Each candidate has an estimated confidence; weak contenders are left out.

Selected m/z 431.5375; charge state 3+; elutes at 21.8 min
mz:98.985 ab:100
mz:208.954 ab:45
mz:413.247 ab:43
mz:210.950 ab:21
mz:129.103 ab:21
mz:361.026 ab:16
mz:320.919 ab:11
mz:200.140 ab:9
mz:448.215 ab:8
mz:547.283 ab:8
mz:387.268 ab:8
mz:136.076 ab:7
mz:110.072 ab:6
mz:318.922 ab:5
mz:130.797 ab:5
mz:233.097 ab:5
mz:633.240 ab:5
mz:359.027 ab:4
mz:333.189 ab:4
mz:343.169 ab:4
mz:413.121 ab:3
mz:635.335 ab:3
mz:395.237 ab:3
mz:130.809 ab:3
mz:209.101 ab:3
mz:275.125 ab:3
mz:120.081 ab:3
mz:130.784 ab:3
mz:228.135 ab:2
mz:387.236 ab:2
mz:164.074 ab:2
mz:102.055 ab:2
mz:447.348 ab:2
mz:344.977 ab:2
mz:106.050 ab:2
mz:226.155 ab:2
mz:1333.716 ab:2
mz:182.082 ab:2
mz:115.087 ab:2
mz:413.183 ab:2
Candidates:
#1 HHDENLVDRSA, probability 90%
Modifications: none
Elemental formula: C52H81N19O20
Theoretical neutral mass: 1291.5905 Da
Mass error: +0.1 ppm
Share of listed intensity explained: 9%
Bonds covered: 5 of 10
Organism: Homo sapiens
Precursor neutral mass: 1291.591 Da
Fragment annotation: 102.055 -> imm(E) | 110.072 -> imm(H) | 275.125 -> b2 | 333.189 -> y3 | 448.215 -> y4 | 547.283 -> y5 | 633.240 -> b5

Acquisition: Species: Homo sapiens. Experimental condition: material: leukemic blasts; clinical group: acute myeloid leukemia; extract: MHC class I peptides. No protease was used to prepare these peptides. Tandem mass spectra were obtained on Q Exactive HF.